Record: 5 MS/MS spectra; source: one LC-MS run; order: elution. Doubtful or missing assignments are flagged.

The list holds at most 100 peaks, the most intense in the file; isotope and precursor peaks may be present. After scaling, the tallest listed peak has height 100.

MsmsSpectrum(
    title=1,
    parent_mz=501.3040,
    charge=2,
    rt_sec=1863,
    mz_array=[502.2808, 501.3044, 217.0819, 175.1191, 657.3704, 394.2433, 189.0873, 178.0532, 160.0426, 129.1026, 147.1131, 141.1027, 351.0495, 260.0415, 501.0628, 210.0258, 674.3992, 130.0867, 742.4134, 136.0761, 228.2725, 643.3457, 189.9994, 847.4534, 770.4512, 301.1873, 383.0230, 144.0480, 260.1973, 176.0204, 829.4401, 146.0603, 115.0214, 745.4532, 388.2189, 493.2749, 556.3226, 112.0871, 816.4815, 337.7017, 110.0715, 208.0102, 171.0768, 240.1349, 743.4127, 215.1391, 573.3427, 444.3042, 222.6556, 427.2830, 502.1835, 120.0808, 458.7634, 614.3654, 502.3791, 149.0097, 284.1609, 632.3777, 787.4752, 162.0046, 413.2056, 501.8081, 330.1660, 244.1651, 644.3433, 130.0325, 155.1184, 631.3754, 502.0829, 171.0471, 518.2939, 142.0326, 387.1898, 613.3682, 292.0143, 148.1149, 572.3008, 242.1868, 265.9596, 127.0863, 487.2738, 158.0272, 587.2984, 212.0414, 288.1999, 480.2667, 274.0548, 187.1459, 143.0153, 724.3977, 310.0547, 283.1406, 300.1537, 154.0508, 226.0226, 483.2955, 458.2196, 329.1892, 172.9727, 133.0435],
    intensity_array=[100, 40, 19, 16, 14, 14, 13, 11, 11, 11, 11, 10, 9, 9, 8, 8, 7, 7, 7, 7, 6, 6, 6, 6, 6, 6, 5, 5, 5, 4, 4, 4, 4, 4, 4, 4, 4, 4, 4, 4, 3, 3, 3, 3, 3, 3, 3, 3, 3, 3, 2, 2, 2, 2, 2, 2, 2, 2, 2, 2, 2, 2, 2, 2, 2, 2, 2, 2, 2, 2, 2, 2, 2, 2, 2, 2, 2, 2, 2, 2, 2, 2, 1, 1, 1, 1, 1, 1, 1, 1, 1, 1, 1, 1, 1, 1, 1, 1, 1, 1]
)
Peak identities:
147.11: y1
260.20: y2
745.45: y7
816.48: y8
572.30: b5
643.35: b6
742.41: b7
129.10: y1-H2O
130.09: y1-NH3
242.19: y2-H2O
240.13: b2-NH3
724.40: b7-H2O
501.30: precursor++
148.11: y1 13C
501.81: precursor++ 13C
644.34: b6 13C
743.41: b7 13C
Proposed sequence: K[+57.0215]ASVEAVIK
Confidence: speculative, 30%
Alternative assignments: [+57.0215]-KASVEAVIK (speculative, 5%); other (fair, 65%)
The doubt is over which residue is modified.

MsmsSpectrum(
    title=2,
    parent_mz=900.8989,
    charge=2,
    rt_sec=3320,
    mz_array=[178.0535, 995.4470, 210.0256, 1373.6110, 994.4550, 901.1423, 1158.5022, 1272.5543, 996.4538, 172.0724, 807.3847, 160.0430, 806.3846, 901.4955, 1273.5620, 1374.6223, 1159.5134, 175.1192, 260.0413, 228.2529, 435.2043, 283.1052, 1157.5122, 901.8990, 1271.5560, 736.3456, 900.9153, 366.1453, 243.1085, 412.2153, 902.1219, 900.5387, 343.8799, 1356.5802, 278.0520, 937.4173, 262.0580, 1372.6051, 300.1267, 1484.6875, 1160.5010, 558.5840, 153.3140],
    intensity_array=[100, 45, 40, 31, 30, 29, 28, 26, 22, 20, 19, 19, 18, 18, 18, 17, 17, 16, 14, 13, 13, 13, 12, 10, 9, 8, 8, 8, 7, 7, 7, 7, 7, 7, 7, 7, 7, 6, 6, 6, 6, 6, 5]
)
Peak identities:
175.12: y1
435.20: y3
806.38: y7
937.42: y8
994.46: y9
1157.51: y10
1271.56: y11
1372.61: y12
172.07: b2
243.11: b3
283.11: b4-NH3
807.38: y7 13C
1272.55: y11 13C
1273.56: y11 13C2
1373.61: y12 13C
1374.62: y12 13C2
Proposed sequence: GNAGQTNYGMANSVMER as its M+1 isotope
Confidence: firm, 99%

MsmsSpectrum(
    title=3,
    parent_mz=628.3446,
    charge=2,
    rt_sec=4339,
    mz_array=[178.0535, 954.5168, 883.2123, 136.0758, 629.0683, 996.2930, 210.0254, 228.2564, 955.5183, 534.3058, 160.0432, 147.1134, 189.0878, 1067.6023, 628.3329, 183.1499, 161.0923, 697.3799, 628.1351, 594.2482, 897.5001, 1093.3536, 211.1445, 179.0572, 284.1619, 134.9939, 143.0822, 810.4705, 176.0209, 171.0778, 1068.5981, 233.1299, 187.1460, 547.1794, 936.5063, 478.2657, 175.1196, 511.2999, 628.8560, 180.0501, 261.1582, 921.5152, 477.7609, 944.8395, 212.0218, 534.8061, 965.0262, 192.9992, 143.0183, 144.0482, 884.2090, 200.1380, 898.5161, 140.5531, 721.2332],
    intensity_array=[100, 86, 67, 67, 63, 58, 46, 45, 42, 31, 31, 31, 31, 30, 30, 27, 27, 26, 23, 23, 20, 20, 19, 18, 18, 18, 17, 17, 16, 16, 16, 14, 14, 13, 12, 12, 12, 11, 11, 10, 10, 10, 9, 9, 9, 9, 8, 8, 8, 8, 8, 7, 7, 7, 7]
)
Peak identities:
147.11: y1
511.30: y4
697.38: y5
810.47: y6
897.50: y7
954.52: y8
477.76: y8++
1067.60: y9
534.31: y9++
189.09: b2
936.51: y8-H2O
171.08: b2-H2O
284.16: b3-H2O
161.09: a2
534.81: y9++ 13C
955.52: y8 13C
1068.60: y9 13C
Proposed sequence: STLGSIWH[+57.0215]GLK
Confidence: fair, 70%
Alternative assignments: other (speculative, 30%)

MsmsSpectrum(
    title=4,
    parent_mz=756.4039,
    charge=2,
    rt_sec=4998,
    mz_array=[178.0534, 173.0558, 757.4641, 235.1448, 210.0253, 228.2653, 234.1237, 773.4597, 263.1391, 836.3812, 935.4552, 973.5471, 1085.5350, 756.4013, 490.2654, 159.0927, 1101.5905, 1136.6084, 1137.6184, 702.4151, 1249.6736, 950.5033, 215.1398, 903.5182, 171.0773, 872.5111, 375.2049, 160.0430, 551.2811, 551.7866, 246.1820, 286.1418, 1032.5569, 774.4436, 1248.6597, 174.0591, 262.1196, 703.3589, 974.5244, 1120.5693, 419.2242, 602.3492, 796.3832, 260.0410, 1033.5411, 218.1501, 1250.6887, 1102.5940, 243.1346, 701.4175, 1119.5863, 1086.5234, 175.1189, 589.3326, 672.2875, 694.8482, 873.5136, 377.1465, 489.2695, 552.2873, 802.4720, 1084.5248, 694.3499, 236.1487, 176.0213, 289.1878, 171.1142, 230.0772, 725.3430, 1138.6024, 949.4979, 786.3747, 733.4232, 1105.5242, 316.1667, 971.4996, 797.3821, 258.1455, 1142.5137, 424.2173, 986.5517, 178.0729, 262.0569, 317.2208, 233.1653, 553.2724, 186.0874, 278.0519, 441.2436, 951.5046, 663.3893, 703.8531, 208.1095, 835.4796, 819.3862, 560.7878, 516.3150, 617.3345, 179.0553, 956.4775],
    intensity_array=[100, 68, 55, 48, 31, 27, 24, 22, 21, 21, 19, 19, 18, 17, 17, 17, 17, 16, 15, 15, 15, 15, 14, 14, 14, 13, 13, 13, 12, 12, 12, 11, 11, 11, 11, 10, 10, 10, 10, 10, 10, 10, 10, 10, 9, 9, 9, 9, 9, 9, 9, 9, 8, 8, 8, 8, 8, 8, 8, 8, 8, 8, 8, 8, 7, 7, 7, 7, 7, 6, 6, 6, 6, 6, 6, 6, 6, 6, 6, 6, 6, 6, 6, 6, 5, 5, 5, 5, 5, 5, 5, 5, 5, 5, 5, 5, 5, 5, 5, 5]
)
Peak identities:
419.22: y4
490.27: y5
589.33: y6
702.42: y7
773.46: y8
872.51: y9
986.55: y10
1101.59: y11
1248.66: y12
263.14: b2
258.15: y2-NH3
235.14: a2
236.15: a2 13C
873.51: y9 13C
1102.59: y11 13C
1249.67: y12 13C
Proposed sequence: YVFDNVALVASGQK as its M+1 isotope
Confidence: firm, 99%

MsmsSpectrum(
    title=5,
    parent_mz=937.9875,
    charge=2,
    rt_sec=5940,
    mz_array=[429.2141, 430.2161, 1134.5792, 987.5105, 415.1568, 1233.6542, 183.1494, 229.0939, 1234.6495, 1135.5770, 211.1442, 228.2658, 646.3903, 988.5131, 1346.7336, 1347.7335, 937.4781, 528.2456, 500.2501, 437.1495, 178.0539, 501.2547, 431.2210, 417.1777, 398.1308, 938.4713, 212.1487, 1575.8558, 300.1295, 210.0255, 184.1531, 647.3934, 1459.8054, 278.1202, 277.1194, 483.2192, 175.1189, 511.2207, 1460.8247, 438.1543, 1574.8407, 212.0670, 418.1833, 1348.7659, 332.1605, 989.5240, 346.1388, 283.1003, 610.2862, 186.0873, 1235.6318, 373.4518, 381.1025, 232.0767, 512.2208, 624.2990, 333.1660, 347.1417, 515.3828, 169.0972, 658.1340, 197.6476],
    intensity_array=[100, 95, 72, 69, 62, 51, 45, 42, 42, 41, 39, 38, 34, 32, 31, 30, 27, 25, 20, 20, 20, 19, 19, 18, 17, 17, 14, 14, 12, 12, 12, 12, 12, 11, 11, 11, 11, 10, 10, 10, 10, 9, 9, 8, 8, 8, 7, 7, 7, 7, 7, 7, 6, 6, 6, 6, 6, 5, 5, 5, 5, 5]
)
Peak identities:
175.12: y1
646.39: y6
987.51: y9
1134.58: y10
1233.65: y11
1346.73: y12
1459.81: y13
1574.84: y14
229.09: b2
300.13: b3
415.16: b4
528.25: b5
212.07: b2-NH3
283.10: b3-NH3
398.13: b4-NH3
511.22: b5-NH3
624.30: b6-NH3
500.25: a5
186.09: internal NA
501.25: a5 13C
512.22: b5-NH3 13C
647.39: y6 13C
988.51: y9 13C
989.52: y9 13C2
1135.58: y10 13C
1234.65: y11 13C
1347.73: y12 13C
1575.86: y14 13C
Proposed sequence: NNADIIVFPEDGLTTVR as its M+1 isotope
Confidence: firm, 99%

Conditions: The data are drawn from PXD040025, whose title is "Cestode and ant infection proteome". The sample under study is from Temnothorax nylanderi. The study asks how the cestode Anomotaenia brevis changes its ant intermediate host Temnothorax nylanderi, which lives longer and changes behaviour and colour when infected. Haemolymph proteomes of infected ants and uninfected ants were compared to find parasite-secreted proteins and shifts in host proteins. Haemolymph in ammonium bicarbonate, reduced (DTT), alkylated (iodoacetamide), LysC/trypsin digested, C18 StageTip; nanoLC 50 cm C18, 90 min gradient, Orbitrap Exploris 480 Top20 DDA with HCD. The proteins were cleaved with trypsin. Fragmentation type: HCD.